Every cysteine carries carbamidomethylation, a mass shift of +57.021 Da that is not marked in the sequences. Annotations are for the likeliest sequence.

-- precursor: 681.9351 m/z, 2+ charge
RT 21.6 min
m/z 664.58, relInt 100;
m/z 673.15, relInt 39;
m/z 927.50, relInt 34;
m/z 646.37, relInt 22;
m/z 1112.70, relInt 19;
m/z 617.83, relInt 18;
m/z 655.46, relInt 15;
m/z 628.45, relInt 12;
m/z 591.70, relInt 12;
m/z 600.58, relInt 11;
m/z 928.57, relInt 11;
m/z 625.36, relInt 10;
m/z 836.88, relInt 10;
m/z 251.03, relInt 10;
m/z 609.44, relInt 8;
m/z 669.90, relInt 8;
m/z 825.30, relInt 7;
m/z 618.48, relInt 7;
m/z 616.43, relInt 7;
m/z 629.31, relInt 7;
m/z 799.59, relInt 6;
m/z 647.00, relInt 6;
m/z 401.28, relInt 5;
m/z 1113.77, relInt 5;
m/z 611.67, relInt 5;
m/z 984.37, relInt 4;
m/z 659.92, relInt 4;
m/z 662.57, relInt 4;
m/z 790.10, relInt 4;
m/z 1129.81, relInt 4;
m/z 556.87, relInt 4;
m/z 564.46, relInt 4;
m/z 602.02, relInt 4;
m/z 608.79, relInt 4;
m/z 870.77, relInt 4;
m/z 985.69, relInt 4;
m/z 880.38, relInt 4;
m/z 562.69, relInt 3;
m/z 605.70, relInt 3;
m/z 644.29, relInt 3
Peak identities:
927.50 → y8
1112.70 → y10
625.36 → y11++
251.03 → b2
646.37 → b6
1129.81 → b10
628.45 → b6-H2O
673.15 → p-H2O++
928.57 → y8 13C
1113.77 → y10 13C
Shortlist: {"LHGKPIRITLSK": "confident, 99%"}
Modifications: none
Chemical formula: C62H111N19O15
Monoisotopic mass: 1361.8507 Da
Intensity explained: 37%
Cleavages seen: 5 of 11
Source protein: Polypyrimidine tract-binding protein 1 (PTBP1, P26599)
Location: 425-436
Protein's organism: Homo sapiens
Observed mass: 1361.856 Da
Stretches of unproven order: G3-K4, P5-I6, R7-L10, S11-K12

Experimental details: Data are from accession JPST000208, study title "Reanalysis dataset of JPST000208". The sample was prepared from Homo sapiens. Sample conditions: material: cultured cells; health: colorectal cancer; mixed cell lines: SW480 (non-metastatic) and SW620 (metastatic). Proteolysis was carried out with trypsin. Analysis was carried out on LTQ Orbitrap Velos. Low-resolution MS/MS; allow 0.5 m/z on fragment masses.